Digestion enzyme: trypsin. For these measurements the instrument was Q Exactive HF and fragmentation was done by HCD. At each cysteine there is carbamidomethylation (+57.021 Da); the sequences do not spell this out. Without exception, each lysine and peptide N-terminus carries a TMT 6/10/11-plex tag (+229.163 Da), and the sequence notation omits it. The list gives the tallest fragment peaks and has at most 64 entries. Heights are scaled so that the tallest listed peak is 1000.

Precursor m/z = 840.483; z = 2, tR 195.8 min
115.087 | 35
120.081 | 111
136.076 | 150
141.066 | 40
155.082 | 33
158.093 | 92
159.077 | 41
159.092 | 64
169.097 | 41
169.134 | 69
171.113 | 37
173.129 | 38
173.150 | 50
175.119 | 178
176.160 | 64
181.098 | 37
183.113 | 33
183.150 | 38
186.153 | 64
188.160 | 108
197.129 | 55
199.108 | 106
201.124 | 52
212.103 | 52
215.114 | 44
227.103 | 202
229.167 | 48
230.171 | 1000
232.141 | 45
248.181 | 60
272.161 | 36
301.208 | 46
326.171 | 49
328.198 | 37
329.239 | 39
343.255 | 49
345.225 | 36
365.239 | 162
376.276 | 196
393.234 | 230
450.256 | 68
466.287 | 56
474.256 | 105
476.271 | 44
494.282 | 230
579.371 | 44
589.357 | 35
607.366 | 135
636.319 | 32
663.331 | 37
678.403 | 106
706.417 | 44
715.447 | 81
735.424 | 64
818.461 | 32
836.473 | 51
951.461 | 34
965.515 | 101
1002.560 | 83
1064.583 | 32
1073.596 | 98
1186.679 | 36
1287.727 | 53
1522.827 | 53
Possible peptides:
  YTLAGTEVSALLGR: high, 99%
PTMs: only the fixed ones
Share of listed intensity explained: 62%
Observed mass: 1678.951 Da
Order not fixed by the main ion series: S9-L11
Labelled peaks: tag ion = 230.171 | b1 = 393.234 | b2 = 494.282 | y1 = 175.119 | a1 = 365.239 | imm. Y = 136.076 | b3 = 607.366 | b4 = 678.403 | b7 = 965.515 | y11 = 1073.596 | y1-NH3 = 158.093 | y10 = 1002.560 | y7 = 715.447 | b5 = 735.424 | a2 = 466.287 | y13 = 1287.727 | b6 = 836.473 | y2 = 232.141 | y2-NH3 = 215.114 | b2-H2O = 476.271 | a3 = 579.371 | internal GT = 159.077 | internal GT-H2O = 141.066 | y3-NH3 = 328.198 | internal LG = 171.113 | y3 = 345.225 | internal SAL = 272.161 | y12 = 1186.679 | b3-H2O = 589.357 | b8 = 1064.583 | b6-H2O = 818.461